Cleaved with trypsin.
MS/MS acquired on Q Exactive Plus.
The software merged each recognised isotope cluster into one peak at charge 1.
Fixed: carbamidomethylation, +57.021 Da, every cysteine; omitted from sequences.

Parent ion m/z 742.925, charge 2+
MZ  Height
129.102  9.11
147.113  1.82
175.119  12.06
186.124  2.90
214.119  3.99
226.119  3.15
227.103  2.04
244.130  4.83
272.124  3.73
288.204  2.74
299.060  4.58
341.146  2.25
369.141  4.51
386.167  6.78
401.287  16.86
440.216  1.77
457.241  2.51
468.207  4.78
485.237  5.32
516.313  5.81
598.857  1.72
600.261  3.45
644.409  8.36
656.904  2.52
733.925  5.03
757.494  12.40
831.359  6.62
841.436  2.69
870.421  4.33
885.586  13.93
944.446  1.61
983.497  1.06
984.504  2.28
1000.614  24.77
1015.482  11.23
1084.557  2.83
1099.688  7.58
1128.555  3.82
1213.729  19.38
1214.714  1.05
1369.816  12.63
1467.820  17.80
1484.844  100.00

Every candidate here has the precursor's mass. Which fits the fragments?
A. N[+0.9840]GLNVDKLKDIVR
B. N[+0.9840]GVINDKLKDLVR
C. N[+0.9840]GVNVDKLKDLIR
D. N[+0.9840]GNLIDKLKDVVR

Answer: C
b and y ions matched: 3 for A, 5 for B, 18 for C and 3 for D.

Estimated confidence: 98%
Marked peaks:
m/z 175.119: y1
m/z 288.204: y2
m/z 401.287: y3
m/z 516.313: y4
m/z 644.409: y5
m/z 757.494: y6
m/z 885.586: y7
m/z 1000.614: y8
m/z 1099.688: y9
m/z 1213.729: y10
m/z 656.904: y11^2
m/z 1369.816: y12
m/z 272.124: b3
m/z 386.167: b4
m/z 485.237: b5
m/z 600.261: b6
m/z 841.436: b8
m/z 1084.557: b10
m/z 598.857: y10-NH3^2
m/z 369.141: b4-NH3
m/z 468.207: b5-NH3
m/z 244.130: a3
m/z 457.241: a5
m/z 733.925: parent-H2O^2
m/z 1484.844: parent
m/z 186.124: int(VN-CO)
m/z 214.119: int(VN)